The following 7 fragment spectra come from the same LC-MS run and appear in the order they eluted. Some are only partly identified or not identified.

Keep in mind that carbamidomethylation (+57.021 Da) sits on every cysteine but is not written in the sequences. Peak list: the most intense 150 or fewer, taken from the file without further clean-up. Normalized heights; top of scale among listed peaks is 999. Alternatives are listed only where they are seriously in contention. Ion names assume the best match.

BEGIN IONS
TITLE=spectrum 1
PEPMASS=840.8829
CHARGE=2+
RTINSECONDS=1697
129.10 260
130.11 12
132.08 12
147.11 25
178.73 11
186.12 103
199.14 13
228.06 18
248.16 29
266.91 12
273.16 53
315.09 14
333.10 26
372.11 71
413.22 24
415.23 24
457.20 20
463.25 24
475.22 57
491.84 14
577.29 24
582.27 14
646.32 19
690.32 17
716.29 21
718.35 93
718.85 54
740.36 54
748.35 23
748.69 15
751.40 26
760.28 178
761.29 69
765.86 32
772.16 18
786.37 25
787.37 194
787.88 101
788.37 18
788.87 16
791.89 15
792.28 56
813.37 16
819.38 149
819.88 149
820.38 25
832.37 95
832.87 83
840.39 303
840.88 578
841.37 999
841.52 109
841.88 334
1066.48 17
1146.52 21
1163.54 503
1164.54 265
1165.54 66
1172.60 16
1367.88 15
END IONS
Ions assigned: 840.88 prec^2+, 1163.54 y9, 1164.54 y9 M+1, 129.10 y1-H2O, 186.12 internal-GK, 832.37 prec-NH3^2+, 718.35 y12^2+, 832.87 prec-NH3^2+ M+1, 372.11 b4-H2O, 1165.54 y9 M+2, 718.85 y12^2+ M+1, 740.36 y6, 273.16 internal-SGK, 248.16 y2, 333.10 b3, 147.11 y1, 577.29 y5, 463.25 y4, 1146.52 y9-NH3, 646.32 y10^2+, 228.06 b2-H2O, 1066.48 y8, 582.27 y9^2+, 315.09 b3-H2O, 130.11 y1-H2O M+1
Candidate: (+43.01)-SDSGKPYYYNSQTK (99%)
Share of listed intensity explained: 45% | Cleavages seen: 10 of 13 | From protein: Pre-mRNA-processing factor 40 homolog A (PRPF40A, O75400)

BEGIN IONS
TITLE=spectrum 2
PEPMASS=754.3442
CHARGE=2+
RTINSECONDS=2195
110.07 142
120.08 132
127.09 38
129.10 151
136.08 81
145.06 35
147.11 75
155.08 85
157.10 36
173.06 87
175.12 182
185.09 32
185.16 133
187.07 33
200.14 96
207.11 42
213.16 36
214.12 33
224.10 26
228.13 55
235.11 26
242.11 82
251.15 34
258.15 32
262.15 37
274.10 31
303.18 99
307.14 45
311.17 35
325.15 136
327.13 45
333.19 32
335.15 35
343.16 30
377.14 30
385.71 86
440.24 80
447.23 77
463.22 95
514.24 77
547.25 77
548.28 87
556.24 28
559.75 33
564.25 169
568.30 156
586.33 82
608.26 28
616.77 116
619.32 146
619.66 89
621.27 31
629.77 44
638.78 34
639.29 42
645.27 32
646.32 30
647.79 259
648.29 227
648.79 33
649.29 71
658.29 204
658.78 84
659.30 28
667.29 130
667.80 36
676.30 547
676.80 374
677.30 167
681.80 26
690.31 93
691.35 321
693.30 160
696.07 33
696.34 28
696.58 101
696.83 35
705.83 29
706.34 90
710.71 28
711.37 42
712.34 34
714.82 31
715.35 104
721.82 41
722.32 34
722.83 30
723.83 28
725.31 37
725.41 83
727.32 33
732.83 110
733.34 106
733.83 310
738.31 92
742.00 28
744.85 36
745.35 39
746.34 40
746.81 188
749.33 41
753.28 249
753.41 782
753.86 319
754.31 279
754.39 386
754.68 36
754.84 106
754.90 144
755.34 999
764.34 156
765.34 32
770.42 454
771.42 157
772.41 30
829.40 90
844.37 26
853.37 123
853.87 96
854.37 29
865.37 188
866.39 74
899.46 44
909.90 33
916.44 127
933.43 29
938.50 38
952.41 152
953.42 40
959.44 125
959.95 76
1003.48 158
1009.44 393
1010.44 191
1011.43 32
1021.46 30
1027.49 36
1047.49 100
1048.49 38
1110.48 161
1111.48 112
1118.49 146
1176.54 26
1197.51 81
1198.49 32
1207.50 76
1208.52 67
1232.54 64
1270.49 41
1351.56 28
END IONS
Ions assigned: 676.30 y13^2+, 1009.44 y9, 676.80 y13^2+ M+1, 647.79 y12^2+, 648.29 y12^2+ M+1, 1010.44 y9 M+1, 175.12 y1, 564.25 y4, 677.30 y13^2+ M+2, 1110.48 y10, 693.30 y5, 764.34 y6, 952.41 y8, 129.10 a1, 667.29 y13-H2O^2+, 242.11 internal-GPS, 1197.51 y11, 953.42 y8 M+1, 157.10 b1, 335.15 y2, 311.17 b3, 638.78 y12-H2O^2+, 648.79 y12^2+ M+2, 214.12 b2, 343.16 internal-GPST, 224.10 internal-GPS-H2O
Candidate: (+43.01)-LGPSTGSTAETQCR (99%)
Share of listed intensity explained: 25% | Cleavages seen: 11 of 13 | From protein: Zinc finger CCCH domain-containing protein 13 (ZC3H13, Q5T200)

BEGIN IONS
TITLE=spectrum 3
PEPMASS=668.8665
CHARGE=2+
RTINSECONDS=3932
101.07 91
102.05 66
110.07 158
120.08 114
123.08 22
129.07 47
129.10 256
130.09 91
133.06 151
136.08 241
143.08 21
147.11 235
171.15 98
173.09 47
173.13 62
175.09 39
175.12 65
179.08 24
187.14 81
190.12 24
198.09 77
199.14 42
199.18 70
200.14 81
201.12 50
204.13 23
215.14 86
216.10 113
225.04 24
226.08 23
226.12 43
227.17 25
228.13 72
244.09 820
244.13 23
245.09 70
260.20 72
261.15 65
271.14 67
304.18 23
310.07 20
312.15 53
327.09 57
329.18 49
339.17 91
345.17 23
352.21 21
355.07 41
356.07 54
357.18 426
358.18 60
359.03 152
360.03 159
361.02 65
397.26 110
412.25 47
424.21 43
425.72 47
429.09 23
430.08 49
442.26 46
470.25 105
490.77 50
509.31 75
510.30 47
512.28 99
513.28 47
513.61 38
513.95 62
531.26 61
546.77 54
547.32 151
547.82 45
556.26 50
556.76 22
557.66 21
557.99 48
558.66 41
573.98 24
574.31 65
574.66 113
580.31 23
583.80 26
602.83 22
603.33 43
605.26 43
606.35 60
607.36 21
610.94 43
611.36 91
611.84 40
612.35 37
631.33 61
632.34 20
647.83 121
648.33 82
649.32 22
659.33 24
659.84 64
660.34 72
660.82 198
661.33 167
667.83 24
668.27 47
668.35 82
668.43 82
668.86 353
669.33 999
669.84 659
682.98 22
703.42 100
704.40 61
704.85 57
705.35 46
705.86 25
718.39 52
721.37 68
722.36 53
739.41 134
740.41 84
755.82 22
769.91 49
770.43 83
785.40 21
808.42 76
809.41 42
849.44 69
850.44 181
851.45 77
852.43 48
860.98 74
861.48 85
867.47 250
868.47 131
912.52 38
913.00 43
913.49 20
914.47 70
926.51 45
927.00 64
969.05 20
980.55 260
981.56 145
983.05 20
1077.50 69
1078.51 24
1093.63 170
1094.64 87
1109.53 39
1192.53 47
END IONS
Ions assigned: 244.09 b2, 357.18 b3, 668.86 prec^2+, 980.55 y8, 129.10 y1-H2O, 867.47 y7, 147.11 y1, 850.44 y7-NH3, 1093.63 y9, 110.07 immonium H, 547.32 y9^2+, 981.56 y8 M+1, 739.41 y6, 868.47 y7 M+1, 216.10 a2, 397.26 y3, 512.28 y4, 339.17 b3-H2O, 101.07 immonium Q, 130.09 y1-NH3, 1094.64 y9 M+1, 740.41 y6 M+1, 200.14 internal-QV-CO, 851.45 y7-NH3 M+1, 808.42 b7-NH3, 228.13 internal-QV, 260.20 y2, 199.18 internal-LL-CO, 245.09 b2 M+1, 358.18 b3 M+1, 329.18 a3, 603.33 y10-NH3^2+, 611.84 y10^2+, 612.35 y10^2+ M+1, 227.17 internal-LL, 226.08 b2-H2O, 580.31 b5-H2O, 602.83 y10-H2O^2+
Candidate: NQ(+0.98)LLQQVDHLK (80%); N(+0.98)QLLQQVDHLK (15%)
These differ only in where the modification sits.
From protein: Transcription factor Maf (MAF, O75444)

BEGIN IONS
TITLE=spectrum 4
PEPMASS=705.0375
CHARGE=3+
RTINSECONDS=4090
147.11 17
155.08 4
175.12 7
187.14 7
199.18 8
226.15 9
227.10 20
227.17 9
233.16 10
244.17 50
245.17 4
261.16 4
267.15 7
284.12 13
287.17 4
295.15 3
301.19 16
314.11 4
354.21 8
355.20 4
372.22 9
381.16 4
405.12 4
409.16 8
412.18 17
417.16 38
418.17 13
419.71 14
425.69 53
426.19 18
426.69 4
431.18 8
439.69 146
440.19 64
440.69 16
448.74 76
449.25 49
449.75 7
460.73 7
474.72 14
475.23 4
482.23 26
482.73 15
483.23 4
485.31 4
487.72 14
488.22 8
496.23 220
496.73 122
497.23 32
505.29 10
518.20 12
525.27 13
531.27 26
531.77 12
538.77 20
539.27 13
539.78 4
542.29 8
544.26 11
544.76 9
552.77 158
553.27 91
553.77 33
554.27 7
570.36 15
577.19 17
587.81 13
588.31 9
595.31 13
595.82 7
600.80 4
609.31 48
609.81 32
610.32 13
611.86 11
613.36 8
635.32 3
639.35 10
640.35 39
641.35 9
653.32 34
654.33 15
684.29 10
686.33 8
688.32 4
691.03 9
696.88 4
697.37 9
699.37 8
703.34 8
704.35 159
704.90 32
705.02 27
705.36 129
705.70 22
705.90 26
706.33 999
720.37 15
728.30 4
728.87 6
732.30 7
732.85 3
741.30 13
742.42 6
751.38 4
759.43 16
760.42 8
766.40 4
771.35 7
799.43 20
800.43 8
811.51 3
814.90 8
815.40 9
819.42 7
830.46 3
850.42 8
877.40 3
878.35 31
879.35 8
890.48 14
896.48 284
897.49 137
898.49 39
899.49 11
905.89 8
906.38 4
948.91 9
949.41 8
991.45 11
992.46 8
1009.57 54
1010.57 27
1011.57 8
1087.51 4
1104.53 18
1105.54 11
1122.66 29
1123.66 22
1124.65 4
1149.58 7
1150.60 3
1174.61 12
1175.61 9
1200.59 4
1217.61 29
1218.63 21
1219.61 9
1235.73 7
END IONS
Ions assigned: 896.48 y8, 496.23 b9^2+, 552.77 b10^2+, 439.69 b8^2+, 897.49 y8 M+1, 496.73 b9^2+ M+1, 553.27 b10^2+ M+1, 448.74 y8^2+, 440.19 b8^2+ M+1, 1009.57 y9, 244.17 y2, 449.25 y8^2+ M+1, 609.31 b11^2+, 898.49 y8 M+2, 653.32 internal-PGEQIQ, 553.77 b10^2+ M+2, 497.23 b9^2+ M+2, 609.81 b11^2+ M+1, 878.35 b8, 1217.61 b11, 1122.66 y10, 1010.57 y9 M+1, 1123.66 y10 M+1, 1218.63 b11 M+1, 799.43 y7, 1104.53 b10, 147.11 y1, 412.18 internal-PGEQ, 440.69 b8^2+ M+2, 654.33 internal-PGEQIQ M+1, 487.72 b9-NH3^2+, 525.27 internal-PGEQI, 741.30 b7, 610.32 b11^2+ M+2, 284.12 internal-PGE, 544.26 b10-NH3^2+, 899.49 y8 M+3, 991.45 b9, 1105.54 b10 M+1, 684.29 b6, 505.29 y9^2+, 226.15 y2-H2O, 372.22 y3, 544.76 b10-NH3^2+ M+1, 227.17 internal-LL, 815.40 b15^2+ M+1, 409.16 b4, 814.90 b15^2+, 1011.57 y9 M+2, 199.18 internal-LL-CO, 613.36 y5, 431.18 b8-NH3^2+, 879.35 b8 M+1, 800.43 y7 M+1, 354.21 y3-H2O, 488.22 b9-NH3^2+ M+1, 699.37 prec-NH3^3+, 992.46 b9 M+1, 554.27 b10^2+ M+3, 1235.73 y11, 449.75 y8^2+ M+2, 742.42 y6, 600.80 b11-NH3^2+, 1124.65 y10 M+2, 245.17 y2 M+1, 1200.59 b11-NH3, 1087.51 b10-NH3, 485.31 y4, 355.20 y3-NH3, 381.16 a4, 155.08 internal-PG
Candidate: (+43.01)-GNGHFQGHLLLPGEQIQPK (99%)
Share of listed intensity explained: 51% | Cleavages seen: 14 of 18 | From protein: MAX gene-associated protein (MGA, Q8IWI9)

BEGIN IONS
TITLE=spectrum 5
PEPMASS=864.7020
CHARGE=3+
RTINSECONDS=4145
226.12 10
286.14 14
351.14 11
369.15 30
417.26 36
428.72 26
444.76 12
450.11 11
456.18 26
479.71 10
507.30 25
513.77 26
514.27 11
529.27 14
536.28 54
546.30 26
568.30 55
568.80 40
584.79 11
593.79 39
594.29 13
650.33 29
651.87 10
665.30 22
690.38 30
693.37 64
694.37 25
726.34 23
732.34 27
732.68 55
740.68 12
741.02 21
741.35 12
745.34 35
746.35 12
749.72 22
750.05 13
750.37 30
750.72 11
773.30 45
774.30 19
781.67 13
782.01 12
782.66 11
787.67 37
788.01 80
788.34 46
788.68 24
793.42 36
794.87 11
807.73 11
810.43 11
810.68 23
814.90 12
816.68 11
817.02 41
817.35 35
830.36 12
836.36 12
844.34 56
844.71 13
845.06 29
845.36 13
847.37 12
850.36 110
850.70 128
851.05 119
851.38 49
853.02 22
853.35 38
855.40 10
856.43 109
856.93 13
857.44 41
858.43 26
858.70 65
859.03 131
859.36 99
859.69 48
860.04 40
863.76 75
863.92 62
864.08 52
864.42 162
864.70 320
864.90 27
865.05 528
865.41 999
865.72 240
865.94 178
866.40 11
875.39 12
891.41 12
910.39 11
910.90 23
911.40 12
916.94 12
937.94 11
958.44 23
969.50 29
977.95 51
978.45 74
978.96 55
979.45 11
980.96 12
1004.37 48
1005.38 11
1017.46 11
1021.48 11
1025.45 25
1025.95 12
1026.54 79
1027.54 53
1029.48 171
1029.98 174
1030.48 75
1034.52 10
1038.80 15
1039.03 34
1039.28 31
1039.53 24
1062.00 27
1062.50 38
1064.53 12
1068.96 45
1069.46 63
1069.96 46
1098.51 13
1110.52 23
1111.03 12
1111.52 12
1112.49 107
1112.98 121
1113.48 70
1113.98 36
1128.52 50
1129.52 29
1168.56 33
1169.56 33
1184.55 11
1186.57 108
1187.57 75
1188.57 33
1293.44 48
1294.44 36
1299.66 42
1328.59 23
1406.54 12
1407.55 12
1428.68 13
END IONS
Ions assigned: 864.70 prec^3+, 859.03 prec-NH3^3+, 856.43 y6, 1186.57 y9, 1112.49 y18^2+, 859.36 prec-NH3^3+ M+1, 1026.54 y8, 1187.57 y9 M+1, 858.70 prec-H2O^3+, 693.37 y5, 1069.46 y17^2+ M+1, 844.34 b8, 1027.54 y8 M+1, 1293.44 b11, 1004.37 b9, 859.69 prec-NH3^3+ M+2, 1069.96 y17^2+ M+2, 1068.96 y17^2+, 773.30 b7, 1299.66 y10, 857.44 y6 M+1, 593.79 y9^2+, 787.67 y19^3+, 417.26 y3, 1294.44 b11 M+1, 1168.56 y9-H2O, 1169.56 y9-NH3, 1188.57 y9 M+2, 369.15 b3, 650.33 y10^2+, 969.50 y7, 513.77 y8^2+, 546.30 y4, 428.72 y6^2+, 456.18 b4, 858.43 y6 M+2, 694.37 y5 M+1, 1025.45 y16^2+, 910.90 y14^2+ M+1, 774.30 b7 M+1, 529.27 y4-NH3, 1428.68 y11, 594.29 y9^2+ M+1, 1406.54 b12, 1025.95 y16^2+ M+1, 911.40 y14^2+ M+2, 1407.55 b12 M+1, 794.87 y12^2+, 910.39 y14^2+, 351.14 b3-H2O, 816.68 y20^3+, 514.27 y8^2+ M+1, 584.79 y9-H2O^2+, 450.11 internal-CCE
Candidate: (+43.01)-TSHSSTEACCELCGLYFENRK (99%)
Share of listed intensity explained: 32% | Cleavages seen: 17 of 20 | From protein: Protein Wiz (WIZ, O95785)

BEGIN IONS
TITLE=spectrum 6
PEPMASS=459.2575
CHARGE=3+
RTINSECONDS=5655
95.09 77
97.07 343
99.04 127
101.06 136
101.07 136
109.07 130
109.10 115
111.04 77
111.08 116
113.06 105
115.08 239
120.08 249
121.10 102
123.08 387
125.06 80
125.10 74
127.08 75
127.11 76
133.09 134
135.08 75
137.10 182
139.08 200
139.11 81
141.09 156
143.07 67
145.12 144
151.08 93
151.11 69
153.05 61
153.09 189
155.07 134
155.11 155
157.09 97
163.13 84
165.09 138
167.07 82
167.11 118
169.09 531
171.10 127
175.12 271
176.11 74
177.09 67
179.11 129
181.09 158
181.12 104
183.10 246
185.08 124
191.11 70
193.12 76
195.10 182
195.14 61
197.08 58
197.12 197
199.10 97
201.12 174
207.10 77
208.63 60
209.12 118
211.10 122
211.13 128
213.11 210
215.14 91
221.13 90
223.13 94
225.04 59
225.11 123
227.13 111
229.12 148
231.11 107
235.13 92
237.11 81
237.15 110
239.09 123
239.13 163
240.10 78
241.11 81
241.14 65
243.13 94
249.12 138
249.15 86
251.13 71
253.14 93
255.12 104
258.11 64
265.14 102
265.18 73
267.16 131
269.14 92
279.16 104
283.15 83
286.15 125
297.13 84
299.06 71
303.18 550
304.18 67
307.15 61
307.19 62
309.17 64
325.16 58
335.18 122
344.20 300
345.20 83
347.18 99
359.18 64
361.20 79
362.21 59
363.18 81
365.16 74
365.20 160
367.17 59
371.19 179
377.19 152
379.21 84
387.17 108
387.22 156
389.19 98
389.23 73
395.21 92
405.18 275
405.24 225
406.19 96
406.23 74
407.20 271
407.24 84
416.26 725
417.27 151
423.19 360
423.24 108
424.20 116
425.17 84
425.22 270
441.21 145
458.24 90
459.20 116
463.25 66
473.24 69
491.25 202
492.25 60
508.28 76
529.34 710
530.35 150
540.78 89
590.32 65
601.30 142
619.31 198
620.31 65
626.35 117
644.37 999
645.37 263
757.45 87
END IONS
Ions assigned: 644.37 y5, 416.26 y3, 529.34 y4, 303.18 y2, 344.20 b3-H2O, 175.12 y1, 645.37 y5 M+1, 120.08 immonium F, 491.25 b4, 619.31 b5, 417.27 y3 M+1, 530.35 y4 M+1, 601.30 b5-H2O, 249.12 b2, 101.07 immonium Q, 286.15 y2-NH3, 626.35 y5-H2O, 231.11 b2-H2O, 221.13 a2, 757.45 y6, 345.20 b3-H2O M+1, 265.18 y4^2+, 473.24 b4-H2O, 304.18 y2 M+1, 463.25 a4, 620.31 b5 M+1, 492.25 b4 M+1, 208.63 y3^2+
Candidate: FTIEQIDLLQR (99%)
Share of listed intensity explained: 30% | Cleavages seen: 8 of 10 | From protein: Homeobox-containing protein 1 (HMBOX1, Q6NT76)

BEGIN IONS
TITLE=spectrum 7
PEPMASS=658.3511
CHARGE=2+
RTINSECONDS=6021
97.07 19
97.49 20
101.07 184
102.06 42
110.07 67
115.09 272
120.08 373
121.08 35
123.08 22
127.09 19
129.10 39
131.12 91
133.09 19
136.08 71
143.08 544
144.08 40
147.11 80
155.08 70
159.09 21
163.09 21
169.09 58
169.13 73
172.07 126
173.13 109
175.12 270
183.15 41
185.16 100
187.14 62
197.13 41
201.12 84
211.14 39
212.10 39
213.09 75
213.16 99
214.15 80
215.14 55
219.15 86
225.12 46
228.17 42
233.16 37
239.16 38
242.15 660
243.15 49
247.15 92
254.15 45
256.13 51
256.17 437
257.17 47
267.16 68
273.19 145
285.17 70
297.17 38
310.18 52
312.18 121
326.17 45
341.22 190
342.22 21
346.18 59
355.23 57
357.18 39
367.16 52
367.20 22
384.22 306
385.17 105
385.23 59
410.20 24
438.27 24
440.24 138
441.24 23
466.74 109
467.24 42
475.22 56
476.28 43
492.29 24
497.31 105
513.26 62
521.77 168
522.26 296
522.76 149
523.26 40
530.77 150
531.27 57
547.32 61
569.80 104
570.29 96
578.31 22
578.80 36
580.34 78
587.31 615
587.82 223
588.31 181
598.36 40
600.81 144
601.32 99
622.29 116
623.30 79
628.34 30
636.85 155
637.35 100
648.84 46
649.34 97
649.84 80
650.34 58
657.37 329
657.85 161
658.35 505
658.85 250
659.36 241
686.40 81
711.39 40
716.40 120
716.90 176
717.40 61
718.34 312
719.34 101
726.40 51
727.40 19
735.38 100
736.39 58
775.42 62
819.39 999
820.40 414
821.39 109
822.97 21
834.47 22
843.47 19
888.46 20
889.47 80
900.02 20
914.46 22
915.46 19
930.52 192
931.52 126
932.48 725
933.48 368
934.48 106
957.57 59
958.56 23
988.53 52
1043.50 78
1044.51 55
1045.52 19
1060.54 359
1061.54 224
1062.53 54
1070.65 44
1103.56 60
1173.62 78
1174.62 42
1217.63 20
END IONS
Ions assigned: 819.39 y6, 932.48 y7, 242.15 internal-LQ, 587.31 y4, 143.08 b1, 658.35 prec^2+, 256.17 b2, 820.40 y6 M+1, 120.08 immonium F, 933.48 y7 M+1, 1060.54 y8, 718.34 y5, 384.22 b3, 522.26 y8-NH3^2+, 115.09 a1, 175.12 y1, 658.85 prec^2+ M+1, 1061.54 y8 M+1, 101.07 immonium Q, 588.31 y4 M+1, 521.77 y8-H2O^2+, 530.77 y8^2+, 522.76 y8-NH3^2+ M+1, 440.24 y3, 312.18 y2, 466.74 y7^2+, 821.39 y6 M+2, 934.48 y7 M+2, 497.31 b4, 719.34 y5 M+1, 649.34 prec-H2O^2+, 214.15 internal-LQ-CO, 649.84 prec-H2O^2+ M+1, 1173.62 y9, 580.34 b5-H2O, 1043.50 y8-NH3, 110.07 immonium H, 187.14 internal-LT-CO, 385.23 b3 M+1, 650.34 prec-H2O^2+ M+2, 531.27 y8^2+ M+1, 355.23 internal-LQL, 215.14 internal-LT, 1044.51 y8-NH3 M+1, 1062.53 y8 M+2, 243.15 internal-LQ M+1, 257.17 b2 M+1, 1174.62 y9 M+1, 228.17 a2, 197.13 internal-LT-H2O, 711.39 b6-H2O, 598.36 b5, 578.80 y9-NH3^2+, 121.08 immonium F M+1, 410.20 y6^2+, 441.24 y3 M+1, 914.46 y7-H2O, 578.31 y9-H2O^2+, 367.20 b3-NH3, 915.46 y7-H2O M+1
Candidate: (+43.01)-VLQLTMFQHR (99%)
Share of listed intensity explained: 63% | Cleavages seen: 9 of 9 | From protein: Zinc finger protein Rlf (RLF, Q13129)

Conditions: The specimen is from Homo sapiens. Sample details: strain: U2OS; treatment: hydroxyurea; time: 2 h; extract: His10-SUMO-2 conjugate purification (denaturing). Protease: trypsin. Peptide fragmentation: HCD.